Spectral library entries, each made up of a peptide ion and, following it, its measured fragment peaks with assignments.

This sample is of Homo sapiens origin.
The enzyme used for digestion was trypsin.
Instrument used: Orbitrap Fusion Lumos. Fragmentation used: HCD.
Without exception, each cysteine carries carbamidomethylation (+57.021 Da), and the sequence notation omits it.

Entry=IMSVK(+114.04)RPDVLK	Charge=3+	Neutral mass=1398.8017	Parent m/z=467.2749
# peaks
    125.205[53]
    129.065[89]
    129.102[421] <y1-H2O>
    130.086[198] <y1-NH3>
    132.454[63]
    136.075[331]
    141.102[73]
    147.112[327] <y1>
    159.113[140]
    169.059[72]
    169.133[999]
    175.119[282]
    178.206[245]
    178.226[371]
    185.165[72]
    187.144[182]
    215.140[85]
    217.137[925] <a2>
    240.097[175]
    242.148[82]
    245.132[165] <b2>
    257.123[130]
    260.196[199] <y2>
    339.115[162]
    344.161[168]
    359.265[111] <y3>
    398.482[96]
    417.259[401]
    441.274[99]
    450.147[132]
    505.304[133]
    505.796[151]
    519.266[111]
    530.343[736]
    533.307[104]
    534.827[102] <y8^2>
    549.830[97]
    578.347[793] <y9^2>
    643.427[776]
    643.866[499] <y10^2>
    714.461[186]
    771.483[523]
    797.422[215]
    832.443[110]
    896.497[152]
    899.542[294]
    981.599[115]
    1009.575[206]
    1010.588[211]
    1027.571[126]
    1140.623[179] <b9>
Confidence: 99%

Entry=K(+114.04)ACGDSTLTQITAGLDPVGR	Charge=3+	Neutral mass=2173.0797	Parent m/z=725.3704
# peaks
    175.118[46] <y1>
    178.203[38]
    178.222[238]
    187.143[77] <int. TL-CO>
    197.128[59] <int. PV>
    212.103[44] <int. TQ-H2O>
    214.153[46] <int. QI-CO>
    215.138[70] <int. TL>
    230.112[139] <int. TQ>
    232.140[35] <y2>
    242.149[65] <int. QI>
    284.198[29]
    298.176[37]
    299.170[49]
    314.181[65] <b2>
    325.189[55] <int. LTQ-H2O>
    326.167[29]
    343.199[55] <int. LTQ>
    395.159[29]
    408.670[47] <b7-H2O^2>
    411.231[35] <y4-NH3>
    426.236[35]
    428.261[861] <y4>
    428.324[57]
    444.247[39] <int. TLTQ>
    465.210[40] <b8-H2O^2>
    474.215[99] <b3>
    506.728[47]
    515.734[117] <b9-H2O^2>
    524.248[33]
    524.742[110] <b9^2>
    543.289[222] <y5>
    579.764[109] <b10-H2O^2>
    588.766[92] <b10^2>
    636.308[40] <b11-H2O^2>
    646.264[45] <b5>
    656.370[141] <y6>
    667.308[58]
    678.323[53]
    687.322[44] <b12-NH3^2>
    695.835[58] <b12^2>
    713.394[703] <y7>
    733.286[34] <b6>
    784.431[487] <y8>
    789.864[58]
    816.330[95] <b7-H2O>
    817.346[55]
    834.339[168] <b7>
    835.361[90]
    881.933[48]
    885.478[999] <y9>
    929.424[44] <b8-H2O>
    947.425[240] <b8>
    949.448[38]
    980.543[50] <y10-H2O>
    980.991[48]
    981.479[54]
    989.466[50]
    998.565[266] <y10>
    1030.464[123] <b9-H2O>
    1048.469[152] <b9>
    1126.618[106] <y11>
    1159.522[59] <b10-NH3>
    1176.531[249] <b10>
    1206.634[49]
    1207.636[50]
    1227.654[59] <y12>
    1289.608[74] <b11>
    1712.651[35]
Confidence: 99%

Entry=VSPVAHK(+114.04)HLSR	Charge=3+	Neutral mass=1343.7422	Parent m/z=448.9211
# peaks
    119.082[69]
    129.102[430]
    130.086[208]
    132.314[83]
    133.043[156]
    134.045[127]
    136.075[143]
    141.102[257]
    143.081[285]
    147.112[256]
    152.070[93]
    159.112[304] <a2>
    161.092[321]
    169.133[249]
    173.128[365]
    175.118[209] <y1>
    178.212[999]
    178.231[188]
    184.880[90]
    187.108[236] <b2>
    189.086[297]
    197.128[190]
    209.103[159]
    218.059[139]
    218.150[210]
    262.151[103] <y2>
    300.620[98]
    315.204[992]
    331.108[117]
    343.014[120]
    343.696[143]
    344.015[128]
    345.011[103]
    361.027[119]
    362.028[294]
    363.024[266]
    369.700[110]
    386.889[596] <y9^3>
    409.232[165]
    446.249[432] <y6^2>
    460.195[118]
    481.770[351] <y7^2>
    512.293[214] <y4>
    516.324[138]
    521.230[113]
    531.302[344] <y8^2>
    535.290[105]
    536.293[153]
    553.808[122]
    579.830[647] <y9^2>
    623.344[158] <y10^2>
    695.306[120]
    695.389[134]
    696.391[169]
    754.436[288] <y5>
    827.480[113]
    891.503[110] <y6>
    962.529[181] <y7>
Confidence: 99%

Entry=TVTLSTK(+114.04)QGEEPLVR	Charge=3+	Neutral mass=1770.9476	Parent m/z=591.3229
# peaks
    173.128[682] <a2>
    178.218[999]
    187.144[180] <int. TL-CO>
    197.965[84]
    201.123[211] <b2>
    215.138[90] <int. TL>
    217.832[83]
    222.483[80]
    237.303[81]
    240.639[86]
    302.169[90] <b3>
    360.157[93]
    438.989[103]
    484.327[333] <y4>
    593.781[89]
    613.369[139] <y5>
    679.361[189] <y11^2>
    786.433[157] <y13^2>
    799.434[289] <y7>
    927.488[343] <y8>
Confidence: 99%

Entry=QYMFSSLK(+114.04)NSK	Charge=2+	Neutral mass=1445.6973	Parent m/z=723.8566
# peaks
    125.350[161]
    129.101[228] <y1-H2O>
    134.773[163]
    138.607[158]
    153.096[166]
    169.821[182]
    178.205[414]
    178.225[813]
    234.144[209] <y2>
    247.107[510]
    264.134[500] <a2>
    274.119[439] <b2-H2O>
    292.129[454] <b2>
    366.839[215]
    386.942[246]
    406.142[237] <b3-NH3>
    435.810[218]
    553.211[251] <b4-NH3>
    617.541[212]
    663.054[249]
    703.416[260] <y5>
    714.851[581] <precursor-H2O^2>
    715.352[806] <precursor-NH3^2>
    729.555[272]
    790.434[541] <y6>
    877.471[808] <y7>
    1024.547[999] <y8>
    1155.575[573] <y9>
    1156.587[753] <y9+i>
Confidence: 98%